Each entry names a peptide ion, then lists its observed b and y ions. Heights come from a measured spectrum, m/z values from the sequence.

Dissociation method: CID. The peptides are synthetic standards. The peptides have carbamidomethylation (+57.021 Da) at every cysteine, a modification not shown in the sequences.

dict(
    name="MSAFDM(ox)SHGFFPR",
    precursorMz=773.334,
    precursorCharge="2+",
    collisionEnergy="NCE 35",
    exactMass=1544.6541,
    msms={
    272.172: (360, "y2"),
    290.117: (50, "b3"),
    380.698: (30, "y6 2+"),
    419.240: (539, "y3"),
    437.185: (40, "b4"),
    490.684: (30, "b9 2+"),
    497.732: (130, "y8 2+"),
    552.212: (200, "b5"),
    555.245: (200, "y9 2+"),
    564.218: (10, "b10 2+"),
    566.309: (190, "y4"),
    623.330: (999, "y5"),
    628.779: (699, "y10 2+"),
    637.752: (60, "b11 2+"),
    664.298: (849, "y11 2+"),
    686.278: (50, "b12 2+"),
    699.248: (100, "b6"),
    707.814: (460, "y12 2+"),
    760.389: (450, "y6"),
    786.280: (40, "b7"),
    847.421: (340, "y7"),
    923.339: (290, "b8"),
    980.360: (120, "b9"),
    994.456: (470, "y8"),
    1109.483: (420, "y9"),
    1127.428: (559, "b10"),
    1256.552: (130, "y10"),
    1274.497: (569, "b11"),
    1327.589: (60, "y11"),
    1371.550: (30, "b12"),
    1414.621: (20, "y12")
}
)

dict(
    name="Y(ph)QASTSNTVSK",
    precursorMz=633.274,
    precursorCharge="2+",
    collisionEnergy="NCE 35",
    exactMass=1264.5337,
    msms={
    234.145: (130, "y2"),
    333.213: (50, "y3"),
    372.096: (569, "b2"),
    434.261: (70, "y4"),
    443.133: (300, "b3"),
    511.759: (70, "y10 2+"),
    530.165: (100, "b4"),
    548.304: (80, "y5"),
    718.244: (20, "b6"),
    736.384: (270, "y7"),
    823.416: (669, "y8"),
    832.287: (30, "b7"),
    894.453: (999, "y9"),
    933.335: (30, "b8"),
    1032.403: (110, "b9"),
    1119.435: (30, "b10")
}
)

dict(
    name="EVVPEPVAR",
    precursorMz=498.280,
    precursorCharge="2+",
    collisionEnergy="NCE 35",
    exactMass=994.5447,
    msms={
    229.118: (110, "b2"),
    246.156: (20, "y2"),
    328.187: (160, "b3"),
    334.690: (999, "y6 2+"),
    384.224: (110, "y7 2+"),
    442.277: (180, "y4"),
    571.320: (20, "y5"),
    668.373: (699, "y6"),
    767.441: (70, "y7")
}
)

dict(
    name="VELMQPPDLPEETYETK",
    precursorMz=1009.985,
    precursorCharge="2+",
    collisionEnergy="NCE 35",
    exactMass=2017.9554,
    msms={
    342.202: (30, "b3"),
    473.243: (30, "b4"),
    601.301: (140, "b5"),
    641.314: (10, "y5"),
    698.354: (20, "b6"),
    709.838: (110, "y12 2+"),
    770.357: (20, "y6"),
    773.867: (20, "y13 2+"),
    839.387: (30, "y14 2+"),
    895.930: (50, "y15 2+"),
    910.434: (10, "b8"),
    996.452: (110, "y8"),
    1023.518: (30, "b9"),
    1109.536: (30, "y9"),
    1224.563: (10, "y10"),
    1321.616: (50, "y11"),
    1418.669: (999, "y12"),
    1546.727: (30, "y13")
}
)

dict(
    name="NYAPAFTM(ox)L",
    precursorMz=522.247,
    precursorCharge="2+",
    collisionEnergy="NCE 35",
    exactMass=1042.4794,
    msms={
    278.114: (500, "b2"),
    349.151: (500, "b3"),
    380.185: (999, "y3"),
    664.309: (999, "b6"),
    695.343: (999, "y6"),
    766.380: (250, "y7"),
    912.392: (250, "b8")
}
)

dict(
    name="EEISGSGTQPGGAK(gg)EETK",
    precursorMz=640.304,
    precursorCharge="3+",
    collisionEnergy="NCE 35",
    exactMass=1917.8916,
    msms={
    248.160: (10, "y2"),
    259.092: (30, "b2"),
    372.177: (20, "b3"),
    506.246: (10, "y4"),
    516.230: (220, "b5"),
    579.791: (50, "y10 2+"),
    630.315: (50, "y11 2+"),
    658.826: (250, "y12 2+"),
    702.342: (230, "y13 2+"),
    730.852: (649, "y14 2+"),
    748.384: (10, "y5"),
    774.368: (999, "y15 2+"),
    830.910: (290, "y16 2+"),
    1030.516: (60, "y9")
}
)

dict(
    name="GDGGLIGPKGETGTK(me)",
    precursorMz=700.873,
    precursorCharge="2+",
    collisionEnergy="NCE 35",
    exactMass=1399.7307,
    msms={
    287.099: (20, "b4"),
    400.183: (50, "b5"),
    416.232: (10, "y8 2+"),
    420.245: (120, "y4"),
    444.743: (70, "y9 2+"),
    501.285: (150, "y10 2+"),
    513.267: (30, "b6"),
    541.777: (20, "b12 2+"),
    549.288: (10, "y5"),
    557.827: (40, "y11 2+"),
    570.288: (20, "b7"),
    586.338: (40, "y12 2+"),
    606.309: (130, "y6"),
    614.848: (999, "y13 2+"),
    672.362: (20, "y14 2+"),
    734.404: (10, "y7"),
    795.436: (10, "b9"),
    831.457: (210, "y8"),
    852.457: (10, "b10"),
    888.479: (609, "y9"),
    981.500: (90, "b11"),
    1001.563: (140, "y10"),
    1114.647: (20, "y11"),
    1240.617: (20, "b14")
}
)

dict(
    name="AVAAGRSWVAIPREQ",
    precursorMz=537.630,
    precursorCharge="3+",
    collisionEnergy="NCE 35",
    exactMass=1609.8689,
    msms={
    171.113: (30, "b2"),
    242.150: (30, "b3"),
    265.140: (90, "y4 2+"),
    313.187: (20, "b4"),
    321.682: (30, "y5 2+"),
    357.201: (40, "y6 2+"),
    400.214: (80, "b8 2+"),
    406.735: (30, "y7 2+"),
    432.220: (20, "y3"),
    449.748: (340, "b9 2+"),
    485.267: (420, "b10 2+"),
    499.775: (989, "y8 2+"),
    526.310: (70, "b6"),
    529.273: (999, "y4"),
    590.335: (10, "b12 2+"),
    613.342: (20, "b7"),
    621.341: (20, "y10 2+"),
    642.357: (100, "y5"),
    649.852: (210, "y11 2+"),
    668.386: (130, "b13 2+"),
    685.370: (150, "y12 2+"),
    713.394: (250, "y6"),
    720.889: (909, "y13 2+"),
    732.907: (300, "b14 2+"),
    770.423: (20, "y14 2+"),
    799.421: (50, "b8"),
    812.462: (30, "y7"),
    898.489: (50, "b9"),
    969.526: (170, "b10"),
    1082.611: (30, "b11")
}
)

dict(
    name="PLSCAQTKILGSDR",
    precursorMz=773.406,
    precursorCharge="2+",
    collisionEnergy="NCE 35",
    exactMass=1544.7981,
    msms={
    290.146: (20, "y2"),
    298.176: (80, "b3"),
    377.178: (30, "y3"),
    394.735: (20, "y7 2+"),
    434.199: (260, "y4"),
    443.726: (20, "b8 2+"),
    445.259: (20, "y8 2+"),
    458.207: (350, "b4"),
    500.268: (20, "b9 2+"),
    509.288: (20, "y9 2+"),
    529.244: (70, "b5"),
    544.807: (120, "y10 2+"),
    547.283: (400, "y5"),
    624.822: (210, "y11 2+"),
    628.837: (20, "b12 2+"),
    657.302: (100, "b6"),
    660.367: (370, "y6"),
    668.338: (999, "y12 2+"),
    686.350: (50, "b13 2+"),
    724.880: (280, "y13 2+"),
    758.350: (110, "b7"),
    788.462: (210, "y7"),
    886.445: (140, "b8"),
    889.510: (330, "y8"),
    999.529: (220, "b9"),
    1017.569: (240, "y9"),
    1088.606: (200, "y10"),
    1112.613: (220, "b10"),
    1169.635: (50, "b11"),
    1248.636: (100, "y11"),
    1256.667: (20, "b12"),
    1335.669: (200, "y12"),
    1371.694: (190, "b13")
}
)